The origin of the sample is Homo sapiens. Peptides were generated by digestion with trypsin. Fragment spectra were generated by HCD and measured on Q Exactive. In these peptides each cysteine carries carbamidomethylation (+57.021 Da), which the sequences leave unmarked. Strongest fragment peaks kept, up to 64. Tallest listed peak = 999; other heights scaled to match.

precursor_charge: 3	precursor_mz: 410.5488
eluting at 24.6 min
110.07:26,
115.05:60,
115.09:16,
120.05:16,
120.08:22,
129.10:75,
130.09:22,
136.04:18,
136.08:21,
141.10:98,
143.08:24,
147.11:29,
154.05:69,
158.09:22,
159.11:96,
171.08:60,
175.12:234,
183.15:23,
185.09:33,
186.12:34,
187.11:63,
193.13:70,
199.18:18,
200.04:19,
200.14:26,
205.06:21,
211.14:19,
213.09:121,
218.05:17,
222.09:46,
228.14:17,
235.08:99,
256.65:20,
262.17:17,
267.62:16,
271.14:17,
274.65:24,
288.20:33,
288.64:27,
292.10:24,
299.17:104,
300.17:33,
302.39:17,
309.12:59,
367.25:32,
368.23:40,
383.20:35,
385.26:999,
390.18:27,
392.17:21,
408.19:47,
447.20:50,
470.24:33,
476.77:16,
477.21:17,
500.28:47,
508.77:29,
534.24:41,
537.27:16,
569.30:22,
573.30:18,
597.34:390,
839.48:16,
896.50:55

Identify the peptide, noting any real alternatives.
VSM(+15.99)GK(+114.04)PDPLR
Posterior probability: 0.99
Competing matches: none found

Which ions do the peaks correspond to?
  158.09 y1-NH3
  159.11 a2
  175.12 y1
  183.15 PL-CO internal
  185.09 PD-CO internal
  187.11 b2
  193.13 y3++
  205.06 M(+15.99)G internal
  211.14 PL internal
  213.09 PD internal
  235.08 SM(+15.99) internal
  288.20 y2
  292.10 SM(+15.99)G internal
  299.17 y5++
  300.17 GK(+114.04) internal
  367.25 y3-H2O
  368.23 y3-NH3
  385.26 y3
  447.20 M(+15.99)GK(+114.04) internal
  500.28 y4
  534.24 SM(+15.99)GK(+114.04) internal
  569.30 b5-CH4SO
  597.34 y5
  839.48 y6
  896.50 y7

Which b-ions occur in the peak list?
b2.

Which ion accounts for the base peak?
You are looking at y3 at m/z 385.26, which corresponds to the last 3 residues (PLR), charge 1+.

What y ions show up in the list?
y1, y2, y3, y4, y5, y6 and y7.

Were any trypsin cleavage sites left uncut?
None.